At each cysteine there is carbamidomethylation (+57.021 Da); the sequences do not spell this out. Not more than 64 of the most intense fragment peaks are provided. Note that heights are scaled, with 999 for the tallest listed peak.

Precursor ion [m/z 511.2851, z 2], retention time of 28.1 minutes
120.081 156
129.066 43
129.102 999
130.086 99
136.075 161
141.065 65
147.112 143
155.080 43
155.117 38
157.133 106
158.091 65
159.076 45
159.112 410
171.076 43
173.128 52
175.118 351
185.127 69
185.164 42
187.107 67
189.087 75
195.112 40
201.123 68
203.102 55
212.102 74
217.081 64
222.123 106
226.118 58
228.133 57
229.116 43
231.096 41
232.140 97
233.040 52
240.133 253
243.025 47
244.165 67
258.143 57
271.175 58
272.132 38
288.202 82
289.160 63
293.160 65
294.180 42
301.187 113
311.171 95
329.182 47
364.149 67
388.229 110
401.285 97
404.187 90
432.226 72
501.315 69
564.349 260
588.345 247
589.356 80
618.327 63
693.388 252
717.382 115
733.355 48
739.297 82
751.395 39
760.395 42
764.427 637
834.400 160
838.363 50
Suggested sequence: EKAEYLLR
Confidence: 0.99
Alternatives: none found
Mods: none | Formula: C46H76N12O14 | Monoisotopic mass: 1020.5604 Da | Precursor error: -4.6 ppm | Cleavages seen: 6 of 7 | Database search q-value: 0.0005 | Protein match: CCR4-NOT transcription complex subunit 1 (Cnot1, Q6ZQ08) | Location: 1849-1856 | Species: Mus musculus | Measured neutral mass: 1020.556 Da | Order taken from the database: E1-K2
Explained peaks: y6 (764.427), y1 (175.118), y4 (564.349), b2-18 (240.133), y5 (693.388), imm. Y (136.075), a3 (301.187), y3 (401.285), b3-18 (311.171), y2 (288.202), int. AEY (364.149), y1-17 (158.091), y2-17 (271.175), b2 (258.143), b3 (329.182)

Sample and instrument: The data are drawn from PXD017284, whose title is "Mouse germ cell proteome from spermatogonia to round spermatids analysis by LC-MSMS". Organism of origin: Mus musculus. Sample details: material: male germ cells; fraction: fraction 1. Proteolysis was carried out with trypsin. Precursors were fragmented using HCD; instrument: Q Exactive HF.